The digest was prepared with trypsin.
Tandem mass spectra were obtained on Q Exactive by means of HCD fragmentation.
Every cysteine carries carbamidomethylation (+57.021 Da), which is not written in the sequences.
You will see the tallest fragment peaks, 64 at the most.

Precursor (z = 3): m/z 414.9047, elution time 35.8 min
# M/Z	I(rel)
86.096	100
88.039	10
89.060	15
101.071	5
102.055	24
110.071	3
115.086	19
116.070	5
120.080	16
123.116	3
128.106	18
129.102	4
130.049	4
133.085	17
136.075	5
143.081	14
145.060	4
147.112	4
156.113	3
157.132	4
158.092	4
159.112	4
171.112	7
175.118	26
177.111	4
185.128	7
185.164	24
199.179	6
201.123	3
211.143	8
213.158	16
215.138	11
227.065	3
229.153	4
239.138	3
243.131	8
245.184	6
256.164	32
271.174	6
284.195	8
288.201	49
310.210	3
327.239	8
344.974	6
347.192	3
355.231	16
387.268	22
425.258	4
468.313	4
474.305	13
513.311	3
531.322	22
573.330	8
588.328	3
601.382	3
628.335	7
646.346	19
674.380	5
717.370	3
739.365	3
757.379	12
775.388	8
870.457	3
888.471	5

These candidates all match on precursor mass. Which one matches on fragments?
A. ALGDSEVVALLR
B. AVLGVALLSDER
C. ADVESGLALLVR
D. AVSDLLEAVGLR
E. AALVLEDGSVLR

E, peptide AALVLEDGSVLR.

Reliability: 0.99
Matched peaks:
86.10	imm. L/I
88.04	imm. D
102.06	imm. E
115.09	a2
143.08	b2
145.06	internal GS
157.13	internal AL-28
158.09	y1-17
175.12	y1
185.13	internal AL
185.16	internal LV-28
213.16	internal LV
215.14	internal LE-28
243.13	internal LE
256.16	b3
271.17	y2-17
284.20	internal ALV
288.20	y2
327.24	a4
355.23	b4
387.27	y3
468.31	b5
513.31	y5-18
531.32	y5
628.34	y6-18
646.35	y6
757.38	y7-18
775.39	y7
870.46	y8-18
888.47	y8